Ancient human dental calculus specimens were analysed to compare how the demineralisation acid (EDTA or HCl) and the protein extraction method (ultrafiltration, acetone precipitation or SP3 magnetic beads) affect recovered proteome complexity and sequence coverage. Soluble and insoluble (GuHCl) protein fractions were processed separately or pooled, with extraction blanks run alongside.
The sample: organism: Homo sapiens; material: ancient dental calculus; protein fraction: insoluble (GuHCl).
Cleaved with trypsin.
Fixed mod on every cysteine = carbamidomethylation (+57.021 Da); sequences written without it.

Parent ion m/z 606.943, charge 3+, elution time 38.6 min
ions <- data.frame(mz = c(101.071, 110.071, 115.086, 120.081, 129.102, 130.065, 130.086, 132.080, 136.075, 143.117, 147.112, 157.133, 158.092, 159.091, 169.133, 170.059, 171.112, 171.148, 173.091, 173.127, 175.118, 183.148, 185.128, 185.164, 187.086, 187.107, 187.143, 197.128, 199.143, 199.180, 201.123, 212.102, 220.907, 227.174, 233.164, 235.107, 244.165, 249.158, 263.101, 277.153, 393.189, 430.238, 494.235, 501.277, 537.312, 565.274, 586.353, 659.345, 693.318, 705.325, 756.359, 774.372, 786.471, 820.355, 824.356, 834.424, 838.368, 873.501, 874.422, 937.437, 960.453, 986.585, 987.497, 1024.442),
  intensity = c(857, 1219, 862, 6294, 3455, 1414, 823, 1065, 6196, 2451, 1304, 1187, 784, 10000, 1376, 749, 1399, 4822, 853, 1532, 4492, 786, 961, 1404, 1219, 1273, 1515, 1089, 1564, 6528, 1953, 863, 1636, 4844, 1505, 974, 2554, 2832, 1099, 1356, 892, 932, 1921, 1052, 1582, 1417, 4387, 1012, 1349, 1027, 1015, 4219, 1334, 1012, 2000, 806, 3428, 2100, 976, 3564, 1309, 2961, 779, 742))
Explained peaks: 175.118 = y1 +R; 393.189 = y3 +AM[Oxidation]; 494.235 = y4 +T; 565.274 = y5 +A; 838.368 = y8 +DGT; 1024.442 = y9 +W; 199.143 = b2 +VV; 158.092 = y1-NH3; 430.238 = y4-CH4SO; 501.277 = y5-CH4SO; 659.345 = y7-CH4SO; 705.325 = y7-H2O; 774.372 = y8-CH4SO; 820.355 = y8-H2O; 960.453 = y9-CH4SO; 171.148 = a2; 120.081 = F immonium; 136.075 = Y immonium; 159.091 = W immonium
Plausible peptides:
#1 VVGDFNYWDGTATAM[Oxidation]R (fairly confident, 90%)
Elemental formula: C80H115N21O26S
Theoretical neutral mass: 1817.8043 Da